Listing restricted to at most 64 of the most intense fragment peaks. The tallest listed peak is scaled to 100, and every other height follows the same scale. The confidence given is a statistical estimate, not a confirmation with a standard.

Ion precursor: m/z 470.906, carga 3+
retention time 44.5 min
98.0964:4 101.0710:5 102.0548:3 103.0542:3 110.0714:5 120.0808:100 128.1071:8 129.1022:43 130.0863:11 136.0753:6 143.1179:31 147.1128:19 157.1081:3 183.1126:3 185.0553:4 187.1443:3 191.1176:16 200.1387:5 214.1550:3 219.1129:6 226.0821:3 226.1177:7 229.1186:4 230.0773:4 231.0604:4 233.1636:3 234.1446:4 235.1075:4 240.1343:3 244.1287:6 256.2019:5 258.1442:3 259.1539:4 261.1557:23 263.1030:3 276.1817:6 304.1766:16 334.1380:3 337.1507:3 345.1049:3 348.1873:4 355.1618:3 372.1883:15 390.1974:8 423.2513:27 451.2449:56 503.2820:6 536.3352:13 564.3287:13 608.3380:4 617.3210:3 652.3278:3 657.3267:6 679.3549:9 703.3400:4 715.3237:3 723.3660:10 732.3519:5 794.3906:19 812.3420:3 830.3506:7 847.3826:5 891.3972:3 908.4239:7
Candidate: RFFIDDNLENK
Match probability: 0.99
Modifications: none; Calculated monoisotopic mass: 1409.6939 Da; Explained intensity: 67%; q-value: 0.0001
Matched peaks:
immonium E 102.0548
immonium F 120.0808
y(1)-18 129.1022
y(1)-17 130.0863
y(1) 147.1128
ID internal 229.1186
DN internal 230.0773
DD internal 231.0604
y(2)-17 244.1287
y(2) 261.1557
a(2) 276.1817
b(2) 304.1766
DDN internal 345.1049
y(3)-18 372.1883
y(3) 390.1974
a(3) 423.2513
b(3) 451.2449
y(4) 503.2820
a(4) 536.3352
b(4) 564.3287
y(5) 617.3210
b(5) 679.3549
y(6)-17 715.3237
y(6) 732.3519
y(7)-17 830.3506
y(7) 847.3826
b(7)-17 891.3972
b(7) 908.4239

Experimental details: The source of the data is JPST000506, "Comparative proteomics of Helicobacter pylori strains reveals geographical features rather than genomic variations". Recorded for this sample: organism: Helicobacter pylori. The protease here was trypsin.